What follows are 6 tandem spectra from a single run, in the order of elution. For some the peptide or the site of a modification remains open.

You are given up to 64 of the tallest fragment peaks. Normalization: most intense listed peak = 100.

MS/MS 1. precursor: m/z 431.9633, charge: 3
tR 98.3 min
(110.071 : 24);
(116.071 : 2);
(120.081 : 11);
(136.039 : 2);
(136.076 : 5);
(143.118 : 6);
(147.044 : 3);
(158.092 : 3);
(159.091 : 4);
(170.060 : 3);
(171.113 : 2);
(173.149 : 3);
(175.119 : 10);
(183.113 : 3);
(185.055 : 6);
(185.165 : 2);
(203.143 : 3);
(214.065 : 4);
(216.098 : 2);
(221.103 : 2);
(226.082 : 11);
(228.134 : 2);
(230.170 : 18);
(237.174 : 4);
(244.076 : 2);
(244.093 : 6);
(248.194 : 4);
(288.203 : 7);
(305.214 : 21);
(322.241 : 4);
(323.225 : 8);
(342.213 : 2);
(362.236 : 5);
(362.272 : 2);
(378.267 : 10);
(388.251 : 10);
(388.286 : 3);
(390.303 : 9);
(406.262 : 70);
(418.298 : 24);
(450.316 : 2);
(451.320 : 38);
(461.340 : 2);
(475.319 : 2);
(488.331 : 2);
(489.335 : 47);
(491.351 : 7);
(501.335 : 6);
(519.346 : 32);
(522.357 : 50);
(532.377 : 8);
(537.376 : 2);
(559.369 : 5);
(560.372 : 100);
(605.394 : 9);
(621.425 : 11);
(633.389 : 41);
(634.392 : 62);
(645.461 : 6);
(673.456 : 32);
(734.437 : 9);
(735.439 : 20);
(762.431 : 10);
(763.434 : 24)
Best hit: [TMTpro]-LAAIVAK[TMTpro]
How sure: very high
Marked peaks:
(110.071 : 24) = ?;
(116.071 : 2) = ?;
(120.081 : 11) = ?;
(136.039 : 2) = ?;
(136.076 : 5) = ?;
(143.118 : 6) = ?;
(147.044 : 3) = ?;
(158.092 : 3) = ?;
(159.091 : 4) = ?;
(170.060 : 3) = ?;
(171.113 : 2) = ?;
(173.149 : 3) = ?;
(175.119 : 10) = ?;
(183.113 : 3) = ?;
(185.055 : 6) = ?;
(185.165 : 2) = ?;
(203.143 : 3) = ?;
(214.065 : 4) = ?;
(216.098 : 2) = ?;
(221.103 : 2) = ?;
(226.082 : 11) = ?;
(228.134 : 2) = ?;
(230.170 : 18) = ?;
(237.174 : 4) = ?;
(244.076 : 2) = ?;
(244.093 : 6) = ?;
(248.194 : 4) = ?;
(288.203 : 7) = ?;
(305.214 : 21) = cleaved tag;
(322.241 : 4) = ?;
(323.225 : 8) = ?;
(342.213 : 2) = ?;
(362.236 : 5) = ?;
(362.272 : 2) = ?;
(378.267 : 10) = ?;
(388.251 : 10) = ?;
(388.286 : 3) = ?;
(390.303 : 9) = a1;
(406.262 : 70) = ?;
(418.298 : 24) = b1;
(450.316 : 2) = ?;
(451.320 : 38) = y1;
(461.340 : 2) = a2;
(475.319 : 2) = ?;
(488.331 : 2) = ?;
(489.335 : 47) = b2;
(491.351 : 7) = ?;
(501.335 : 6) = ?;
(519.346 : 32) = ?;
(522.357 : 50) = y2;
(532.377 : 8) = a3;
(537.376 : 2) = ?;
(559.369 : 5) = ?;
(560.372 : 100) = b3;
(605.394 : 9) = ?;
(621.425 : 11) = y3;
(633.389 : 41) = ?;
(634.392 : 62) = ?;
(645.461 : 6) = a4;
(673.456 : 32) = b4;
(734.437 : 9) = ?;
(735.439 : 20) = ?;
(762.431 : 10) = ?;
(763.434 : 24) = ?

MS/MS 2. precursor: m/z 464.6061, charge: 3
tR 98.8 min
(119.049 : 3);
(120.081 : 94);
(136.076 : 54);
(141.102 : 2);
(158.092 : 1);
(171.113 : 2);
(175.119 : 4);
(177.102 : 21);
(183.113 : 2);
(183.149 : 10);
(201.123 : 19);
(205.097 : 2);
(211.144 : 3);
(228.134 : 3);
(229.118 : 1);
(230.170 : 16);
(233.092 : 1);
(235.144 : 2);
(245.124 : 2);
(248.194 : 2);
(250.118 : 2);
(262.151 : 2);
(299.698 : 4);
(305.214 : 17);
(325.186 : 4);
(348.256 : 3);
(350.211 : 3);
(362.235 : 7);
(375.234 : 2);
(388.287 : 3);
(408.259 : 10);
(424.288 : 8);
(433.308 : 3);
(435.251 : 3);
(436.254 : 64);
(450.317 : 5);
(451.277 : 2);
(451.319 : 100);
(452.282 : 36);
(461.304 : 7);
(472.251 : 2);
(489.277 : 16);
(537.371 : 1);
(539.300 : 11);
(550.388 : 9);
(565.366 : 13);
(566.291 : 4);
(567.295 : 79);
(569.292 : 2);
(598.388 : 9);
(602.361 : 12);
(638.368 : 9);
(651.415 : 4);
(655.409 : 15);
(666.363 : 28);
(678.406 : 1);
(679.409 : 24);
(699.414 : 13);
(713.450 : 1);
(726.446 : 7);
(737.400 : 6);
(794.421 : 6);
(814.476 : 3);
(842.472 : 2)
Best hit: [TMTpro]-MMVAGFK[TMTpro]
How sure: very high
Marked peaks:
(119.049 : 3) = ?;
(120.081 : 94) = imm(F);
(136.076 : 54) = ?;
(141.102 : 2) = ?;
(158.092 : 1) = ?;
(171.113 : 2) = int VA;
(175.119 : 4) = ?;
(177.102 : 21) = int GF-CO;
(183.113 : 2) = ?;
(183.149 : 10) = ?;
(201.123 : 19) = ?;
(205.097 : 2) = int GF;
(211.144 : 3) = ?;
(228.134 : 3) = int VAG;
(229.118 : 1) = ?;
(230.170 : 16) = ?;
(233.092 : 1) = ?;
(235.144 : 2) = ?;
(245.124 : 2) = ?;
(248.194 : 2) = ?;
(250.118 : 2) = ?;
(262.151 : 2) = ?;
(299.698 : 4) = y2++;
(305.214 : 17) = cleaved tag;
(325.186 : 4) = ?;
(348.256 : 3) = ?;
(350.211 : 3) = ?;
(362.235 : 7) = ?;
(375.234 : 2) = ?;
(388.287 : 3) = ?;
(408.259 : 10) = a1;
(424.288 : 8) = ?;
(433.308 : 3) = y1-H2O;
(435.251 : 3) = ?;
(436.254 : 64) = b1;
(450.317 : 5) = ?;
(451.277 : 2) = ?;
(451.319 : 100) = y1;
(452.282 : 36) = ?;
(461.304 : 7) = ?;
(472.251 : 2) = ?;
(489.277 : 16) = ?;
(537.371 : 1) = ?;
(539.300 : 11) = a2;
(550.388 : 9) = ?;
(565.366 : 13) = ?;
(566.291 : 4) = ?;
(567.295 : 79) = b2;
(569.292 : 2) = ?;
(598.388 : 9) = y2;
(602.361 : 12) = ?;
(638.368 : 9) = a3;
(651.415 : 4) = ?;
(655.409 : 15) = y3;
(666.363 : 28) = b3;
(678.406 : 1) = ?;
(679.409 : 24) = ?;
(699.414 : 13) = ?;
(713.450 : 1) = ?;
(726.446 : 7) = y4;
(737.400 : 6) = b4;
(794.421 : 6) = b5;
(814.476 : 3) = ?;
(842.472 : 2) = ?

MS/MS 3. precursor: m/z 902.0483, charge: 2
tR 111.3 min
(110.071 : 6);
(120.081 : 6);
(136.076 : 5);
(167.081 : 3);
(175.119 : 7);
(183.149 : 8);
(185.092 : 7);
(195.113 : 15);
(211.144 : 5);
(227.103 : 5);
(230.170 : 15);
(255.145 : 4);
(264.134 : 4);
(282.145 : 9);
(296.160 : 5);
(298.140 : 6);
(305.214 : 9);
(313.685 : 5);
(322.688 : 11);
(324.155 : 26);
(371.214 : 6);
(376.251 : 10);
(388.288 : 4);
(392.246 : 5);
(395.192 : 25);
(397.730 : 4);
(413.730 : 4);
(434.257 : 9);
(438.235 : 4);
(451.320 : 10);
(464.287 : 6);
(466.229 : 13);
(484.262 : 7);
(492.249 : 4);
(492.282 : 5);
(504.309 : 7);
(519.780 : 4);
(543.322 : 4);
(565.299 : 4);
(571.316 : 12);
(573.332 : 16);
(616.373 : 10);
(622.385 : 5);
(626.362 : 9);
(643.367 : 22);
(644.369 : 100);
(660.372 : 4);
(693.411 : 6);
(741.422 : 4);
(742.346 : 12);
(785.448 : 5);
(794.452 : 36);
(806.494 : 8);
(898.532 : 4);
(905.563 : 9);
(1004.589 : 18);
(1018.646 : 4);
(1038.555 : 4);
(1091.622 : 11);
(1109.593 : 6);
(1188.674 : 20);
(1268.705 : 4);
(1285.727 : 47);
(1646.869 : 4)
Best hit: [TMTpro]-SLTSLVLYGNK[TMTpro]
How sure: high
Marked peaks:
(110.071 : 6) = ?;
(120.081 : 6) = ?;
(136.076 : 5) = imm(Y);
(167.081 : 3) = ?;
(175.119 : 7) = ?;
(183.149 : 8) = ?;
(185.092 : 7) = ?;
(195.113 : 15) = ?;
(211.144 : 5) = ?;
(227.103 : 5) = ?;
(230.170 : 15) = ?;
(255.145 : 4) = ?;
(264.134 : 4) = ?;
(282.145 : 9) = ?;
(296.160 : 5) = ?;
(298.140 : 6) = ?;
(305.214 : 9) = cleaved tag;
(313.685 : 5) = ?;
(322.688 : 11) = ?;
(324.155 : 26) = ?;
(371.214 : 6) = ?;
(376.251 : 10) = ?;
(388.288 : 4) = ?;
(392.246 : 5) = b1;
(395.192 : 25) = ?;
(397.730 : 4) = ?;
(413.730 : 4) = ?;
(434.257 : 9) = ?;
(438.235 : 4) = ?;
(451.320 : 10) = y1;
(464.287 : 6) = ?;
(466.229 : 13) = ?;
(484.262 : 7) = ?;
(492.249 : 4) = ?;
(492.282 : 5) = ?;
(504.309 : 7) = ?;
(519.780 : 4) = ?;
(543.322 : 4) = ?;
(565.299 : 4) = ?;
(571.316 : 12) = ?;
(573.332 : 16) = ?;
(616.373 : 10) = ?;
(622.385 : 5) = y3;
(626.362 : 9) = ?;
(643.367 : 22) = ?;
(644.369 : 100) = ?;
(660.372 : 4) = ?;
(693.411 : 6) = b4;
(741.422 : 4) = ?;
(742.346 : 12) = ?;
(785.448 : 5) = y4;
(794.452 : 36) = ?;
(806.494 : 8) = b5;
(898.532 : 4) = y5;
(905.563 : 9) = b6;
(1004.589 : 18) = ?;
(1018.646 : 4) = b7;
(1038.555 : 4) = ?;
(1091.622 : 11) = ?;
(1109.593 : 6) = ?;
(1188.674 : 20) = ?;
(1268.705 : 4) = ?;
(1285.727 : 47) = ?;
(1646.869 : 4) = ?

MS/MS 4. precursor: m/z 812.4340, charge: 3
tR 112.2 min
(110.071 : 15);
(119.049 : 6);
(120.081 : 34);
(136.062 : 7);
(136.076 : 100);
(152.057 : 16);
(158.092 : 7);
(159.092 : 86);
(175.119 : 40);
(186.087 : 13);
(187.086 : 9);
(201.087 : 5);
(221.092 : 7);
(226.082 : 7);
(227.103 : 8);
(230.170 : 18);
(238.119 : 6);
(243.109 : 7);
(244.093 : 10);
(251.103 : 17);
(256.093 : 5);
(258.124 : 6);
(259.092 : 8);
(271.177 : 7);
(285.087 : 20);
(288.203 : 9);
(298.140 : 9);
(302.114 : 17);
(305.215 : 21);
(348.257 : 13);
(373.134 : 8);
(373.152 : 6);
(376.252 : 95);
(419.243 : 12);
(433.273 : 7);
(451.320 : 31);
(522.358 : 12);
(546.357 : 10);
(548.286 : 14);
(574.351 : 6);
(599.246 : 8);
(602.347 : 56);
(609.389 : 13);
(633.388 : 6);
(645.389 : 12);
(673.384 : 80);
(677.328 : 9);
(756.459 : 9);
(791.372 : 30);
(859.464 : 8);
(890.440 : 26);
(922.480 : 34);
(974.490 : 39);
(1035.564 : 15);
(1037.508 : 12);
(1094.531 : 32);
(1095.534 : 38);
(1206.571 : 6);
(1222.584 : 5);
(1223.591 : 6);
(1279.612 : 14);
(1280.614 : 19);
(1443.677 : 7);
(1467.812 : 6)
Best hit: [TMTpro]-QISSSDILDSAEEFSAK[TMTpro]
How sure: high
Marked peaks:
(110.071 : 15) = ?;
(119.049 : 6) = ?;
(120.081 : 34) = imm(F);
(136.062 : 7) = ?;
(136.076 : 100) = ?;
(152.057 : 16) = ?;
(158.092 : 7) = ?;
(159.092 : 86) = ?;
(175.119 : 40) = ?;
(186.087 : 13) = ?;
(187.086 : 9) = ?;
(201.087 : 5) = ?;
(221.092 : 7) = ?;
(226.082 : 7) = ?;
(227.103 : 8) = ?;
(230.170 : 18) = ?;
(238.119 : 6) = ?;
(243.109 : 7) = ?;
(244.093 : 10) = ?;
(251.103 : 17) = ?;
(256.093 : 5) = ?;
(258.124 : 6) = ?;
(259.092 : 8) = ?;
(271.177 : 7) = ?;
(285.087 : 20) = ?;
(288.203 : 9) = ?;
(298.140 : 9) = ?;
(302.114 : 17) = ?;
(305.215 : 21) = cleaved tag;
(348.257 : 13) = ?;
(373.134 : 8) = ?;
(373.152 : 6) = ?;
(376.252 : 95) = ?;
(419.243 : 12) = ?;
(433.273 : 7) = b1;
(451.320 : 31) = y1;
(522.358 : 12) = y2;
(546.357 : 10) = b2;
(548.286 : 14) = ?;
(574.351 : 6) = ?;
(599.246 : 8) = ?;
(602.347 : 56) = ?;
(609.389 : 13) = y3;
(633.388 : 6) = b3;
(645.389 : 12) = ?;
(673.384 : 80) = ?;
(677.328 : 9) = ?;
(756.459 : 9) = y4;
(791.372 : 30) = ?;
(859.464 : 8) = ?;
(890.440 : 26) = ?;
(922.480 : 34) = b6;
(974.490 : 39) = ?;
(1035.564 : 15) = b7;
(1037.508 : 12) = ?;
(1094.531 : 32) = ?;
(1095.534 : 38) = ?;
(1206.571 : 6) = ?;
(1222.584 : 5) = ?;
(1223.591 : 6) = ?;
(1279.612 : 14) = ?;
(1280.614 : 19) = ?;
(1443.677 : 7) = ?;
(1467.812 : 6) = ?

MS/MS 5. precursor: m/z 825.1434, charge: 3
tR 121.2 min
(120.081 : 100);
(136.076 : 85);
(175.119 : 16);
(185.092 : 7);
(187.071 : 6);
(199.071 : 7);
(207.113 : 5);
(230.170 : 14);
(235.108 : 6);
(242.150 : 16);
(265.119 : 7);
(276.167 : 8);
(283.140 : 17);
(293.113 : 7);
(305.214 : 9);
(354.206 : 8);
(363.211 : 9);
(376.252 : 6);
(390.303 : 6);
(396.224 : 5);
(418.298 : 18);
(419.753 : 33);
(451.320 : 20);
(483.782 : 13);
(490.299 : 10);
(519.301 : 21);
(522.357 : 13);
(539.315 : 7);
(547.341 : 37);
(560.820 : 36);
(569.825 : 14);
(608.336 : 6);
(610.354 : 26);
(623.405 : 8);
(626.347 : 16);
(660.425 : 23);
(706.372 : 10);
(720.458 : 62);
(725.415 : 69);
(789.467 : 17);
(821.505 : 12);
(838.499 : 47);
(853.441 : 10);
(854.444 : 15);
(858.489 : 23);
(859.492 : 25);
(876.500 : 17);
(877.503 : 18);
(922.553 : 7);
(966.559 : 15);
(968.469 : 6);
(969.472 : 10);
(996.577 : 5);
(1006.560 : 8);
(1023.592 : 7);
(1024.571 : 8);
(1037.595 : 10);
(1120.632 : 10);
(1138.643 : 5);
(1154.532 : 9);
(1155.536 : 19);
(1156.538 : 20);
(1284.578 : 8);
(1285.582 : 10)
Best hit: [TMTpro]-AYSVLQATVAAATTTPTAK[TMTpro]
How sure: very high
Marked peaks:
(120.081 : 100) = ?;
(136.076 : 85) = imm(Y);
(175.119 : 16) = ?;
(185.092 : 7) = ?;
(187.071 : 6) = ?;
(199.071 : 7) = ?;
(207.113 : 5) = ?;
(230.170 : 14) = ?;
(235.108 : 6) = ?;
(242.150 : 16) = int VAA;
(265.119 : 7) = ?;
(276.167 : 8) = ?;
(283.140 : 17) = ?;
(293.113 : 7) = ?;
(305.214 : 9) = cleaved tag;
(354.206 : 8) = ?;
(363.211 : 9) = ?;
(376.252 : 6) = b1;
(390.303 : 6) = ?;
(396.224 : 5) = ?;
(418.298 : 18) = ?;
(419.753 : 33) = ?;
(451.320 : 20) = y1;
(483.782 : 13) = ?;
(490.299 : 10) = ?;
(519.301 : 21) = ?;
(522.357 : 13) = y2;
(539.315 : 7) = b2;
(547.341 : 37) = ?;
(560.820 : 36) = ?;
(569.825 : 14) = ?;
(608.336 : 6) = b3-H2O;
(610.354 : 26) = ?;
(623.405 : 8) = y3;
(626.347 : 16) = b3;
(660.425 : 23) = ?;
(706.372 : 10) = ?;
(720.458 : 62) = y4;
(725.415 : 69) = b4;
(789.467 : 17) = ?;
(821.505 : 12) = y5;
(838.499 : 47) = b5;
(853.441 : 10) = ?;
(854.444 : 15) = ?;
(858.489 : 23) = ?;
(859.492 : 25) = ?;
(876.500 : 17) = ?;
(877.503 : 18) = ?;
(922.553 : 7) = y6;
(966.559 : 15) = b6;
(968.469 : 6) = ?;
(969.472 : 10) = ?;
(996.577 : 5) = ?;
(1006.560 : 8) = ?;
(1023.592 : 7) = y7;
(1024.571 : 8) = ?;
(1037.595 : 10) = b7;
(1120.632 : 10) = b8-H2O;
(1138.643 : 5) = b8;
(1154.532 : 9) = ?;
(1155.536 : 19) = ?;
(1156.538 : 20) = ?;
(1284.578 : 8) = ?;
(1285.582 : 10) = ?
Further peaks fit a co-eluting peptide: [TMTpro]-IEIESFYEGEDFSETLTR/3 at m/z 823.74, with y1 175.12, y2 276.17, y4 490.30, b2 547.34, b3 660.43, y6 706.37, b4 789.47, y7 853.44, b5 876.50, y8 968.47, y10 1154.53

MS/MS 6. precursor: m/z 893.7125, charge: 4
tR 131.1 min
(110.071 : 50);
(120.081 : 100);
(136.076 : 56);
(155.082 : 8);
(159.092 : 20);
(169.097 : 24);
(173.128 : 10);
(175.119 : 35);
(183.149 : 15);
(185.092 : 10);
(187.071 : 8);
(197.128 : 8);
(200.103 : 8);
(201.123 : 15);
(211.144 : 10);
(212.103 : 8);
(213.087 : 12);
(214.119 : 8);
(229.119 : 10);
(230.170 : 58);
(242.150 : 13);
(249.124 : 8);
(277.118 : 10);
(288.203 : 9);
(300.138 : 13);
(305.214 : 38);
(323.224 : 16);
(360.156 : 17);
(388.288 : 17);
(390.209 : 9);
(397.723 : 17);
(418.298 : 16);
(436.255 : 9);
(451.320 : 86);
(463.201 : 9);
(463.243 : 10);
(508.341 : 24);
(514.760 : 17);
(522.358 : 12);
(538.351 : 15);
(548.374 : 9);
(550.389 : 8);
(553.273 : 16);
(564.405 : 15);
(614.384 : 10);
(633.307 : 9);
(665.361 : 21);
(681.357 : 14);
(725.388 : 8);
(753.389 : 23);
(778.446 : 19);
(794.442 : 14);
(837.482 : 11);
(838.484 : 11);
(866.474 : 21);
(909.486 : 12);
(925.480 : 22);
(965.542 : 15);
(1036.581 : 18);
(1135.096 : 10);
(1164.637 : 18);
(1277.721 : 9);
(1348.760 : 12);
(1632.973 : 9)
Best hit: [TMTpro]-MTQIM[Oxidation]FETFNVPAMYVAIQAVLSLYASGR
How sure: low
Other possibilities: [TMTpro]-M[Oxidation]TQIMFETFNVPAMYVAIQAVLSLYASGR - low
Marked peaks (first sequence):
(110.071 : 50) = ?;
(120.081 : 100) = imm(F);
(136.076 : 56) = imm(Y);
(155.082 : 8) = ?;
(159.092 : 20) = ?;
(169.097 : 24) = ?;
(173.128 : 10) = ?;
(175.119 : 35) = y1;
(183.149 : 15) = ?;
(185.092 : 10) = ?;
(187.071 : 8) = ?;
(197.128 : 8) = ?;
(200.103 : 8) = ?;
(201.123 : 15) = ?;
(211.144 : 10) = ?;
(212.103 : 8) = ?;
(213.087 : 12) = ?;
(214.119 : 8) = ?;
(229.119 : 10) = ?;
(230.170 : 58) = ?;
(242.150 : 13) = ?;
(249.124 : 8) = ?;
(277.118 : 10) = ?;
(288.203 : 9) = ?;
(300.138 : 13) = int PAM;
(305.214 : 38) = cleaved tag;
(323.224 : 16) = ?;
(360.156 : 17) = ?;
(388.288 : 17) = ?;
(390.209 : 9) = y4;
(397.723 : 17) = ?;
(418.298 : 16) = ?;
(436.255 : 9) = b1;
(451.320 : 86) = ?;
(463.201 : 9) = int PAMY;
(463.243 : 10) = ?;
(508.341 : 24) = ?;
(514.760 : 17) = ?;
(522.358 : 12) = ?;
(538.351 : 15) = ?;
(548.374 : 9) = ?;
(550.389 : 8) = ?;
(553.273 : 16) = y5;
(564.405 : 15) = ?;
(614.384 : 10) = ?;
(633.307 : 9) = int PAMYVA;
(665.361 : 21) = b3;
(681.357 : 14) = ?;
(725.388 : 8) = ?;
(753.389 : 23) = y7;
(778.446 : 19) = b4;
(794.442 : 14) = ?;
(837.482 : 11) = ?;
(838.484 : 11) = ?;
(866.474 : 21) = y8;
(909.486 : 12) = ?;
(925.480 : 22) = b5;
(965.542 : 15) = y9;
(1036.581 : 18) = y10;
(1135.096 : 10) = ?;
(1164.637 : 18) = y11;
(1277.721 : 9) = y12;
(1348.760 : 12) = y13;
(1632.973 : 9) = ?

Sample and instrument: Material from Homo sapiens was analysed. Digested with trypsin. The spectra come from Orbitrap Exploris 480, and fragmentation was by HCD.